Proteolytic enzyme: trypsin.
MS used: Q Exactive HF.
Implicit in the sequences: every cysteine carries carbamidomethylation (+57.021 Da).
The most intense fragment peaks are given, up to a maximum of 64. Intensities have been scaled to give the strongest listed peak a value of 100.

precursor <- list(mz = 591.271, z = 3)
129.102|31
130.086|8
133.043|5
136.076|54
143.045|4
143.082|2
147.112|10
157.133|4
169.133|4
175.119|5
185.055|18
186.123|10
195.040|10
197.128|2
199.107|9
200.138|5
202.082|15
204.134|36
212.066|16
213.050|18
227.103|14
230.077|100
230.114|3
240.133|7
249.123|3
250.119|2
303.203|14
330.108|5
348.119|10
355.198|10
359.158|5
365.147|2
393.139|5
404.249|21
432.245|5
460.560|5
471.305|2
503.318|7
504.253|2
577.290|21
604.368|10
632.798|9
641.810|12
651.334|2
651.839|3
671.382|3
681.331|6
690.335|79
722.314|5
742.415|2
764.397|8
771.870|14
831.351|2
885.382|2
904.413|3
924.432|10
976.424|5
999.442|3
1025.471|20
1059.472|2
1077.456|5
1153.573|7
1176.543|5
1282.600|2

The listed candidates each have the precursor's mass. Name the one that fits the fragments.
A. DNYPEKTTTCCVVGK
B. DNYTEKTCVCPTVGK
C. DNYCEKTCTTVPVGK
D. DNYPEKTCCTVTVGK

Answer: D

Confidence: firm, 99%
Fragment assignments: 147.112 (y1); 204.134 (y2); 303.203 (y3); 404.249 (y4); 503.318 (y5); 604.368 (y6); 764.397 (y7); 924.432 (y8); 1025.471 (y9); 1153.573 (y10); 577.290 (y10++); 1282.600 (y11); 641.810 (y11++); 690.335 (y12++); 460.560 (y12+++); 771.870 (y13++); 230.077 (b2); 393.139 (b3); 129.102 (y1-H2O); 130.086 (y1-NH3); 186.123 (y2-H2O); 632.798 (y11-H2O++); 681.331 (y12-H2O++); 212.066 (b2-H2O); 213.050 (b2-NH3); 831.351 (b7-NH3); 202.082 (a2); 365.147 (a3); 199.107 (internal PE-CO); 227.103 (internal PE); 355.198 (internal PEK); 133.043 (Imm-C(cam)); 136.076 (Imm-Y)